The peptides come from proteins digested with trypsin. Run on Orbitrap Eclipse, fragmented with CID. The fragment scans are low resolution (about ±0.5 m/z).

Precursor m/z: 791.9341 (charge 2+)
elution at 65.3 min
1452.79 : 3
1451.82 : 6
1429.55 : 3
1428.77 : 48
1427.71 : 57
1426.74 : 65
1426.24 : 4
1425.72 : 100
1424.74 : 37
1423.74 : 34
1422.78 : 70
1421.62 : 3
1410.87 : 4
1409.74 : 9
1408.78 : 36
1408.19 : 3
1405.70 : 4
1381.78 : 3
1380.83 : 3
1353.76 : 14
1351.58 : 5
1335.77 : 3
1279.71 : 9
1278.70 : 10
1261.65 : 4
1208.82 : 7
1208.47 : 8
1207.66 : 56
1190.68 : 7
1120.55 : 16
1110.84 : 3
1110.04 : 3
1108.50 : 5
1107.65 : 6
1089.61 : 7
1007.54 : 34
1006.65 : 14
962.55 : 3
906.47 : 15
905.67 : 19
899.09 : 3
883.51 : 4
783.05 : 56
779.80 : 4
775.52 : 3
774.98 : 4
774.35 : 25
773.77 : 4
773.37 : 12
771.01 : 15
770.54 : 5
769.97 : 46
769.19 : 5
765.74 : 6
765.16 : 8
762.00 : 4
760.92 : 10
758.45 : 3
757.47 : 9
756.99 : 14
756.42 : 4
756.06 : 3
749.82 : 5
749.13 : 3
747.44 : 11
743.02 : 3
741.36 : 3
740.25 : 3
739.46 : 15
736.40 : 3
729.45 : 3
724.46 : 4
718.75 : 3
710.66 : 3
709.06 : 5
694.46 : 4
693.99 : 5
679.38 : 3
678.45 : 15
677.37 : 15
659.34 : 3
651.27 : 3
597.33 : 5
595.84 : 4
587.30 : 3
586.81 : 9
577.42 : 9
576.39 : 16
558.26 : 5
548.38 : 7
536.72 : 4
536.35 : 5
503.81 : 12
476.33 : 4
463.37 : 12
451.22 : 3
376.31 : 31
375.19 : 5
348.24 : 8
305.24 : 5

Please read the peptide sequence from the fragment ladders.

Neutral precursor mass: 1581.854 Da, from m/z 791.9341 at charge 2+.

y series, read from the C-terminus, starting from water plus a proton (19.018):
y ion 375.19: +356.17 = a stretch of undetermined residues
y ion 476.33: +101.14 = T
y ion 678.45: +202.12 = tentatively A + M, or D + S, or T + T, order unknown
y ion 906.47: +228.02 = tentatively D + L/I, or E + V, or M + P, or N + N, order unknown
y ion 1007.54: +101.07 = T
y ion 1120.55: +113.01 = L/I
y ion 1207.66: +87.11 = S
Last y ion to MH+: 375.20 = A with the terminal +304.21

b ions read from the N-terminal end; the starting point is a proton (1.007):
b1 376.31: +375.30 = A with the terminal +304.21
b2 463.37: +87.06 = S
b3 576.39: +113.02 = L/I
b4 677.37: +100.98 = T
b6 905.67: +228.30 = tentatively D + L/I, or E + V, or M + P, or N + N, order unknown
b7 1006.65: +100.98 = T
b8 1107.65: +101.00 = T
b ion 1408.78: +301.13 = tentatively D + W, order unknown
How far from the last b ion to MH+ minus water? 156.07 = R

Given the precursor mass, the b ion at 1408.78 and the y ion at 375.19 break bonds that are 200.10 apart: tentatively A + E, or L/I + S, or T + V, order unknown

From these steps alone: (tmtpro)-ASLT{228.30}TTT{200.10}R. Mass does not tell L from I, so L stands for either.

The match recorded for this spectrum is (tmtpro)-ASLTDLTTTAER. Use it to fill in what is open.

The gap of 228.30 is DL, calculated 228.111.
The gap of 200.10 is AE, calculated 200.080.
Its calculated mass is 1581.853 Da, and the precursor gives 1581.854.

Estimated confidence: almost certain, 99%
Peak labels: 348.24 is a1, 375.19 is y3, 376.31 is b1, 463.37 is b2, 476.33 is y4, 548.38 is a3, 576.39 is b3, 677.37 is b4, 678.45 is y6, 679.38 is y6 isotope, 773.37 is y7-H2O, 774.35 is y7-NH3 or b5-H2O, 783.05 is parent-H2O(2+), 905.67 is b6, 906.47 is y8, 1006.65 is b7, 1007.54 is y9, 1089.61 is b8-H2O, 1107.65 is b8, 1120.55 is y10, 1207.66 is y11, 1208.47 is y11 isotope, 1261.65 is b10-H2O, 1380.83 is a11, 1408.78 is b11, 1409.74 is b11 isotope